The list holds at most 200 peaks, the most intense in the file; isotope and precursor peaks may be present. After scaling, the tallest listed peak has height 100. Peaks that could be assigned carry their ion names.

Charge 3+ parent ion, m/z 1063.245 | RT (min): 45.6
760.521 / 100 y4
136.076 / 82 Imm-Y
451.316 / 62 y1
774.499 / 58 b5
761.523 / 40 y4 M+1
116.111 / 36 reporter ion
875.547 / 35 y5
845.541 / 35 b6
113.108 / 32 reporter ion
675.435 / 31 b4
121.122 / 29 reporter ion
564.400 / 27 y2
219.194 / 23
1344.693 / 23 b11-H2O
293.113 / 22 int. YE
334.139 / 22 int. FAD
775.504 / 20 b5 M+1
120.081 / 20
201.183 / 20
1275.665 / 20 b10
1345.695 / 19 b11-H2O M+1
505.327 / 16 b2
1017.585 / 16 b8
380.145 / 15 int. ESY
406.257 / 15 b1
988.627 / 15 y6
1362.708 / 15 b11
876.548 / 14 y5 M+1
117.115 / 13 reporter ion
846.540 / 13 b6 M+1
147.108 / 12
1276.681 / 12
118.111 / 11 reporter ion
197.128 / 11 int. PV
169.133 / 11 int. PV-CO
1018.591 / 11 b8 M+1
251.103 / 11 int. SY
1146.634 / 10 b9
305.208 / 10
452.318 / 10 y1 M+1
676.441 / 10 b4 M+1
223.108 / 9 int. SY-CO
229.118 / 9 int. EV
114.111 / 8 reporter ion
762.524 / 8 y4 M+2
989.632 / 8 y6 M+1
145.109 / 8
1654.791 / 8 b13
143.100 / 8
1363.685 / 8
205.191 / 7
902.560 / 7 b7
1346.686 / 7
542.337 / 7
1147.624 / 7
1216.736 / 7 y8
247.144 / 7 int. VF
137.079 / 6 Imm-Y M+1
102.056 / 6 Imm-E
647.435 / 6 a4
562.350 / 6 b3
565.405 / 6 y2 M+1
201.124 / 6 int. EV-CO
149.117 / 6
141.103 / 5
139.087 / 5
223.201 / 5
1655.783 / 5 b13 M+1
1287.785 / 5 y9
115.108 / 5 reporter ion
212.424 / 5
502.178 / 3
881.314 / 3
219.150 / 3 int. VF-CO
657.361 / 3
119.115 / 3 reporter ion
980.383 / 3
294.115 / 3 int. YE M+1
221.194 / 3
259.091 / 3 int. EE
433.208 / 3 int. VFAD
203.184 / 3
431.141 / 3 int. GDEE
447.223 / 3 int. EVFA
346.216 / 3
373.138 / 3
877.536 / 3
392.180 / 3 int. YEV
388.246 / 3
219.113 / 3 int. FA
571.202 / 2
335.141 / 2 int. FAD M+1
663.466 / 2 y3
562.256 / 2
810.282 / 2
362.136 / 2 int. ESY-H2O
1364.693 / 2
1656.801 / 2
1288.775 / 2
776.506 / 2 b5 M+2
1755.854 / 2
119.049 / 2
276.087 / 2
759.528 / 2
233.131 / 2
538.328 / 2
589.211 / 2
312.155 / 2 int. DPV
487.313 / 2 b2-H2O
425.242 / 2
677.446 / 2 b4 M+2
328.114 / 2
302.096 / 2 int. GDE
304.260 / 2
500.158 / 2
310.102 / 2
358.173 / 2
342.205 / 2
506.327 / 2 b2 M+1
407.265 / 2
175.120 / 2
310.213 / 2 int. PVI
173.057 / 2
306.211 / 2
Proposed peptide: [iTRAQ8plex]-TVGLVAGDEESYEVFADLLDPVIK[iTRAQ8plex] (confidence 99%)
Chemical formula: C131[13C]14H231N31[15N]2O46; Monoisotopic mass: 3186.7161 Da; Share of listed intensity explained: 81%; Bond coverage: 20 of 23; Organism: Acanthochromis polyacanthus; Observed mass: 3186.713 Da; Order not shown by the fragments: Y12-E13, V14-F15, D17-L18

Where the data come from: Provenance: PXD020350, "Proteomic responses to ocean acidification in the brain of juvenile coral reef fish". The sample was sourced from Acanthochromis polyacanthus. Recorded for this sample: material: whole brain; time: juvenile, 5 weeks old; extract: protein, tryptic peptides, SCX fractionated; mixed channels: control and elevated CO2 (short-term, long-term, inter-generational) for sensitive and tolerant parental phenotypes. The digestion used trypsin. What were the spectra measured on? Q Exactive HF.